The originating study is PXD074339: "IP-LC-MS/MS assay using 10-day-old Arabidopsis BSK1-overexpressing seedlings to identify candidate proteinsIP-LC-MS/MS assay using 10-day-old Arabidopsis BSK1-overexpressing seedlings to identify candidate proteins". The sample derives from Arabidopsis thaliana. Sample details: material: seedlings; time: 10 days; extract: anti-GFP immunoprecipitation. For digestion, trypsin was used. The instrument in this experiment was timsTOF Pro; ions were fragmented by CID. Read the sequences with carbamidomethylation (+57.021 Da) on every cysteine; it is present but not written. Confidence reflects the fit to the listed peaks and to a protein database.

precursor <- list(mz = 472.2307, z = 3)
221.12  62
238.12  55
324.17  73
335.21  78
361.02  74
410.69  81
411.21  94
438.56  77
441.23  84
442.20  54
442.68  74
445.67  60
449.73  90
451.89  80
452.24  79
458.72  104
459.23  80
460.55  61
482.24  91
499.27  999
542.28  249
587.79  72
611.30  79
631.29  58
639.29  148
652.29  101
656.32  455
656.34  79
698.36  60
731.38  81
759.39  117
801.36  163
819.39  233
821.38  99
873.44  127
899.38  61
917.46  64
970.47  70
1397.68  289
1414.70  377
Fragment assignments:
- 221.12: y3^2+
- 441.23: y3
- 458.72: y7^2+
- 482.24: b5-17
- 499.27: b5
- 542.28: y4
- 639.29: y5-17
- 656.32: y5
- 759.39: b7
- 819.39: y6
- 873.44: b8
- 1414.70: p
Interpretation: SRSPAPYNTHER
How sure: 0.90
Mods: none
Precursor mass error: -3.3 ppm
Matched intensity: 56%
Backbone bonds with an ion: 5 of 11
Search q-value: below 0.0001
Measured neutral mass: 1413.670 Da